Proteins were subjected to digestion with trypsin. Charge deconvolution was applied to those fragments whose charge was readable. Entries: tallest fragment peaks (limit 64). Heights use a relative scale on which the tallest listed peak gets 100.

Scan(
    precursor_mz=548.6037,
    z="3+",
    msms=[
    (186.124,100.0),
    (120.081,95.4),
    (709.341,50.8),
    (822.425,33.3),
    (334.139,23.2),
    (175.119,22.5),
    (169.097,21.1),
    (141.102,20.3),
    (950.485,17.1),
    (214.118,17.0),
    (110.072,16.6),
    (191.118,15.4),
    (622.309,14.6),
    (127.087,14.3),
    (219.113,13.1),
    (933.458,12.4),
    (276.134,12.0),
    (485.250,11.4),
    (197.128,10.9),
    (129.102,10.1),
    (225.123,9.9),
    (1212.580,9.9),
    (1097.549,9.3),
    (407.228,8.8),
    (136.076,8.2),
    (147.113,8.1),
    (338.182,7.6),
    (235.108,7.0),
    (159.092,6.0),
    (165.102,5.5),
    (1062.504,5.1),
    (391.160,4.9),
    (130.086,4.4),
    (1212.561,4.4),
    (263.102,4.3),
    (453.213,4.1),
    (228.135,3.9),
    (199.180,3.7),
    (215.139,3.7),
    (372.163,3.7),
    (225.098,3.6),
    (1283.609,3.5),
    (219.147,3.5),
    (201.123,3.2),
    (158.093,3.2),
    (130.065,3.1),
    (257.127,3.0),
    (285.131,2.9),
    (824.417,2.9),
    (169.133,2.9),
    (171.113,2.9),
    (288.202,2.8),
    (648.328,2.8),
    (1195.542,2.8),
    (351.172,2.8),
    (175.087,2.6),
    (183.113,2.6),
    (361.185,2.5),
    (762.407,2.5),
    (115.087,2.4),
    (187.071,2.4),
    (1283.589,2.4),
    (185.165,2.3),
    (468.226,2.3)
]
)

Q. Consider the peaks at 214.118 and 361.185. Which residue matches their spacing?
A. The spacing of 147.067 matches phenylalanine (F), whose residue mass is 147.068.

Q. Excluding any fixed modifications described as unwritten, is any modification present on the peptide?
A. No reportable modification.

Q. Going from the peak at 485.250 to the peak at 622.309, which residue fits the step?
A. gap=137.059; residue=histidine (H); residue mass=137.059

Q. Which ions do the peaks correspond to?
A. 186.124 (a2), 120.081 (immonium F), 709.341 (y5), 822.425 (y6), 334.139 (int(FAD)), 175.119 (y1), 950.485 (y7), 214.118 (b2), 110.072 (immonium H), 191.118 (int(FA-28)), 622.309 (y4), 219.113 (int(FA)), 933.458 (y7-17), 276.134 (int(FQ)), 485.250 (y3), 1212.580 (y9), 1097.549 (y8), 136.076 (immonium Y), 338.182 (y2), 235.108 (int(DF-28)), 391.160 (int(DFQ)), 263.102 (int(DF)), 225.098 (int(SH)), 1283.609 (y10), 201.123 (int(IS)), 158.093 (y1-17), 1195.542 (y9-17), 183.113 (int(IS-18)), 361.185 (b3), 187.071 (int(AD)), 468.226 (y3-17)

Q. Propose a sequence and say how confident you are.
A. NVFADFQISHFYR
ID confidence: very strong